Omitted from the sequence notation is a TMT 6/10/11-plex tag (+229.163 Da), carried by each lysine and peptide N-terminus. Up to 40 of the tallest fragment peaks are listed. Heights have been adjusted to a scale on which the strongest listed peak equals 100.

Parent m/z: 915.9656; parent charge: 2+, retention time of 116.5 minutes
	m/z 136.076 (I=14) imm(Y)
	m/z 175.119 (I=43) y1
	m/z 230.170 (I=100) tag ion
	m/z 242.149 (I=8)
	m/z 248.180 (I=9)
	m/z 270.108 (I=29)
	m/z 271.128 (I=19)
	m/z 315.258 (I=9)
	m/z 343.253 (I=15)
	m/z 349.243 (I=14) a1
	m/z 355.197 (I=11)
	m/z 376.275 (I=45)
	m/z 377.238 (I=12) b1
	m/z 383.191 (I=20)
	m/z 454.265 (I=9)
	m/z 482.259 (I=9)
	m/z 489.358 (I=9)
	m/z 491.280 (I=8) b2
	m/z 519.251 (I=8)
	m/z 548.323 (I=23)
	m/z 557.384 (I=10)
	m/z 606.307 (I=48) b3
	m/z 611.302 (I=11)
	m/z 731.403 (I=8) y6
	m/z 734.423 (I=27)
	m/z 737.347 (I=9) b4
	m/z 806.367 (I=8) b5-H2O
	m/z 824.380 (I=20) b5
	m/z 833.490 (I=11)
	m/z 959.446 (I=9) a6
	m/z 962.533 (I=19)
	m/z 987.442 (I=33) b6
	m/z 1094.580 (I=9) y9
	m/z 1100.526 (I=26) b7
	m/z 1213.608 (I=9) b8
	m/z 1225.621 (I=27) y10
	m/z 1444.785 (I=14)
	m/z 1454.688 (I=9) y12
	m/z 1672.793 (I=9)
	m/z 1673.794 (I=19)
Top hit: FNDMSYILQLSDR
P(correct): 0.99
Chemical formula: C78[13C]4H128N19[15N]O25S
Precursor mass error: -1.0 ppm
Bond coverage: 9 of 12
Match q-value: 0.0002
Measured neutral mass: 1829.917 Da
Stretches of unproven order: Q9-D12

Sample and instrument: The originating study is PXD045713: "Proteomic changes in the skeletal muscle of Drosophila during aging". This sample is of Drosophila melanogaster origin. The sample: run type: fraction series; strain: w1118; material: thorax (skeletal muscle), male; mixed conditions: age 1 week and 8 weeks; fraction: 2. The sample was digested using trypsin. The measurements used Orbitrap Fusion as the mass spectrometer and HCD for fragmentation.